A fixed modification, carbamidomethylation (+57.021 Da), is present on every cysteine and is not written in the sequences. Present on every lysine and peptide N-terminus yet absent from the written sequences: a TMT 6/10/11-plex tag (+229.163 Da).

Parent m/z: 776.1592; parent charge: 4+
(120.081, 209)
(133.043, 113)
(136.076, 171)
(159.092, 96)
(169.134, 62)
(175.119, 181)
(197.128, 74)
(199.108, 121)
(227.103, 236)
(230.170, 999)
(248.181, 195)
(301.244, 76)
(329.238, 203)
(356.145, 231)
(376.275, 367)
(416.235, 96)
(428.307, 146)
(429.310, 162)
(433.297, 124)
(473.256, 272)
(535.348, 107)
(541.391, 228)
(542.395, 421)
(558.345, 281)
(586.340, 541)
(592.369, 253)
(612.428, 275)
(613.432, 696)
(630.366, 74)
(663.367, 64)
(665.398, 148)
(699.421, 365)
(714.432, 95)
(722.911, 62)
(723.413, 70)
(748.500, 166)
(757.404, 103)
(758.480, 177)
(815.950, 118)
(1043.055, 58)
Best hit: GEGILCGTPEEVWDCIKPVASGLR
Certainty: good, 90%
Modifications: only the fixed ones
Chemical formula: C130[13C]8H223N33[15N]2O41S2
Calculated monoisotopic mass: 3100.6091 Da
Precursor mass error: -0.5 ppm
Bond coverage: 9 of 23
Organism: Mus musculus
Precursor neutral mass: 3100.608 Da
Fragment ions: 175.12 y1, 665.40 y10^2+, 722.91 y11^2+, 815.95 y12^2+, 1043.06 y16^2+, 416.24 b2, 473.26 b3, 586.34 b4, 699.42 b5, 558.35 a4, 356.15 int. PEE, 133.04 C(cam) immonium, 159.09 W immonium, 230.17 tag ion, 723.41 y11^2+ isotope

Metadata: The analysed material came from Mus musculus. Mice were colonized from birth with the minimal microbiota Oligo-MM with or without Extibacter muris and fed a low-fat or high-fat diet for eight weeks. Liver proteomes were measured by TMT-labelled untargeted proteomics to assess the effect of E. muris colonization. Experimental condition: material: liver. Enzymatic digestion was performed using trypsin. Acquired on Q Exactive HF.